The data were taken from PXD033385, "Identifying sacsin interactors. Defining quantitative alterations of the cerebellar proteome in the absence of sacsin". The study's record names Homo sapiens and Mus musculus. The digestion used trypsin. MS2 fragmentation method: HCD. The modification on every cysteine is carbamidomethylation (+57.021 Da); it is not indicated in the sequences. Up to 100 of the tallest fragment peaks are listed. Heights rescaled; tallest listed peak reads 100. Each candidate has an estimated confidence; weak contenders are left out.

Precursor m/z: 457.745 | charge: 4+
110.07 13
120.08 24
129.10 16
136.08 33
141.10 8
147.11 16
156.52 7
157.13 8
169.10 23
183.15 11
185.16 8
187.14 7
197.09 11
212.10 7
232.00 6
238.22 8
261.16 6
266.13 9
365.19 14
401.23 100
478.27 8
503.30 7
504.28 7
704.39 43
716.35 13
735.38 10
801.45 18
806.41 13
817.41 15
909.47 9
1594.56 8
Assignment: HQVLEQALADYAQTIK (90%)
Modified residues: none
Formula: C81H130N22O26
Monoisotopic mass: 1826.9527 Da
Intensity explained: 29%
Backbone bonds with an ion: 7 of 15
Neutral mass: 1826.951 Da
Order not fixed by the main ion series: H1-Q2, E5-Q6, A9-I15
Interpreted peaks: 110.07 [imm. H], 129.10 [y1-18], 136.08 [imm. Y], 147.11 [y1], 266.13 [b2], 365.19 [b3], 478.27 [b4], 735.38 [b6], 806.41 [b7], 909.47 [y8]